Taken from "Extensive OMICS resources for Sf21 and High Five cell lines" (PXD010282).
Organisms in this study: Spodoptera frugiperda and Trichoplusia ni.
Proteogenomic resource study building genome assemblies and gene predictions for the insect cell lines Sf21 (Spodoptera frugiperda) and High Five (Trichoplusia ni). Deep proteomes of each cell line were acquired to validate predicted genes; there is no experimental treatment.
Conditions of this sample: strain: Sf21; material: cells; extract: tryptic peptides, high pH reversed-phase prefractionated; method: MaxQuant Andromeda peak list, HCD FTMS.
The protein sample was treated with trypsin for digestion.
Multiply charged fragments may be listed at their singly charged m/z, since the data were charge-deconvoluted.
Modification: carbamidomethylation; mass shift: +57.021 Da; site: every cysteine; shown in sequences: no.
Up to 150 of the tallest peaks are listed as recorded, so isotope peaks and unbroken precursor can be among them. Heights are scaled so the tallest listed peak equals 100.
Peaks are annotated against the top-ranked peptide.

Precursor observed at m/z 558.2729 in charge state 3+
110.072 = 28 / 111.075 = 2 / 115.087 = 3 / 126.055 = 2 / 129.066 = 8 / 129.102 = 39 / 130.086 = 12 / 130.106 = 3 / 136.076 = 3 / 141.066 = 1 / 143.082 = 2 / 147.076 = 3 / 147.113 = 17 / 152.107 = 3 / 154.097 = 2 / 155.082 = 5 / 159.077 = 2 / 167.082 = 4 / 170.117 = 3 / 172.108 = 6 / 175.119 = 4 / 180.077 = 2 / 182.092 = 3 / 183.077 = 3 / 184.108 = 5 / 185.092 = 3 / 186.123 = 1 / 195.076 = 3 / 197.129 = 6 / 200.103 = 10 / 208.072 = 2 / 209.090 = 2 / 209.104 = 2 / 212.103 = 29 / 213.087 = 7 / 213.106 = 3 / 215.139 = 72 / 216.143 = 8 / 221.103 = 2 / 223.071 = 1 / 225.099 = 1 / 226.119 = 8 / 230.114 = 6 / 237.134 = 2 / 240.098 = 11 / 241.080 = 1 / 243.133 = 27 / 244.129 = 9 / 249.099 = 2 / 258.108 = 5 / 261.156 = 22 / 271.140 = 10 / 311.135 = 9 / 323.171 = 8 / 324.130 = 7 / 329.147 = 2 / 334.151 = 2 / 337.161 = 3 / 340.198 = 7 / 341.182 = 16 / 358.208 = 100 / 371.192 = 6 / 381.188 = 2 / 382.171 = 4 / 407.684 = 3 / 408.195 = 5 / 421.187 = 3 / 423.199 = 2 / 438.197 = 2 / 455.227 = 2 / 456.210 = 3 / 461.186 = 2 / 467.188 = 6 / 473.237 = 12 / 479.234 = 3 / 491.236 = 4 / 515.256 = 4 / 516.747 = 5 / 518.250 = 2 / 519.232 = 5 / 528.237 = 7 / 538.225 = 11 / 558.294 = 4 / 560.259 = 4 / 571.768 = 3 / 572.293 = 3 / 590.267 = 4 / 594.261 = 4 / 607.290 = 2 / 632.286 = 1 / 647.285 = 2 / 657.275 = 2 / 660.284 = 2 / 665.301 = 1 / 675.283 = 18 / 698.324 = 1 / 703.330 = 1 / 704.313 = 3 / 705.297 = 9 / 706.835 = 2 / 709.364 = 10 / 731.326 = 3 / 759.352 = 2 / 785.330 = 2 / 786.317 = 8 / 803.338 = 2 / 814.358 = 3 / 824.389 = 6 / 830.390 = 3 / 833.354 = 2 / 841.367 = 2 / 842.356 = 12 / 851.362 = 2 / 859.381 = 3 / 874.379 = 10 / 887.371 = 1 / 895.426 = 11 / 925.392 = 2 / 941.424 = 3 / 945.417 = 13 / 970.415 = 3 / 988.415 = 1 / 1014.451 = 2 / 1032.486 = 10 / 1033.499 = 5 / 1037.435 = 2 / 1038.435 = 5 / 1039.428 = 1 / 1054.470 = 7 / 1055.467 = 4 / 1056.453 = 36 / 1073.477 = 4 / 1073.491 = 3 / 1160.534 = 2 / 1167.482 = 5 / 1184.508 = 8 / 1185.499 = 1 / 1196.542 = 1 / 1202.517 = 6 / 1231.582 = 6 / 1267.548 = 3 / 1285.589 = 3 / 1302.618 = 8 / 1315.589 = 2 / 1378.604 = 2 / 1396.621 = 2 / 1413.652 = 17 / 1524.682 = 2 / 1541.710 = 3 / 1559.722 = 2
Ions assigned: 147.113 -> y1 +K, 261.156 -> y2 +N, 358.208 -> y3 +P, 473.237 -> y4 +D, 709.364 -> y6 +HV, 824.389 -> y7 +D, 895.426 -> y8 +A, 1032.486 -> y9 +H, 516.747 -> y9^2, 1160.534 -> y10 +Q, 1231.582 -> y11 +A, 1302.618 -> y12 +A, 1559.722 -> y14 +EQ, 243.133 -> b2 +LE, 371.192 -> b3 +Q, 706.835 -> b13^2, 129.102 -> y1-H2O, 130.086 -> y1-NH3, 244.129 -> y2-NH3, 340.198 -> y3-H2O, 341.182 -> y3-NH3, 455.227 -> y4-H2O, 456.210 -> y4-NH3, 571.768 -> y10-H2O^2, 607.290 -> y11-H2O^2, 1285.589 -> y12-NH3, 1413.652 -> y13-NH3, 1541.710 -> y14-H2O, 698.324 -> b13-NH3^2, 215.139 -> a2, 115.087 -> int(AA-CO), 143.082 -> int(AA), 172.108 -> int(QA-CO), 184.108 -> int(PN-CO), 185.092 -> int(DP-CO), 200.103 -> int(QA), 209.104 -> int(HA), 212.103 -> int(PN), 213.087 -> int(DP), 230.114 -> int(EQ-CO), 237.134 -> int(HV), 240.098 -> int(EQ-H2O), 258.108 -> int(EQ), 271.140 -> int(QAA), 311.135 -> int(EQA-H2O), 324.130 -> int(HAD), 329.147 -> int(EQA), 337.161 -> int(AQH), 423.199 -> int(ADHV), 461.186 -> int(HADH), 467.188 -> int(DHVD), 110.072 -> Imm-H, 111.075 -> Imm-H isotope, 130.106 -> y1-H2O isotope, 213.106 -> int(PN) isotope, 216.143 -> a2 isotope
Top hit: LEQAAQHADHVDPNK [99%]
Mods: none; Elemental formula: C70H109N23O25; Theoretical neutral mass: 1671.7965 Da; Precursor mass error: +0.2 ppm; Share of listed intensity explained: 62%; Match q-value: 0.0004; Neutral mass: 1671.797 Da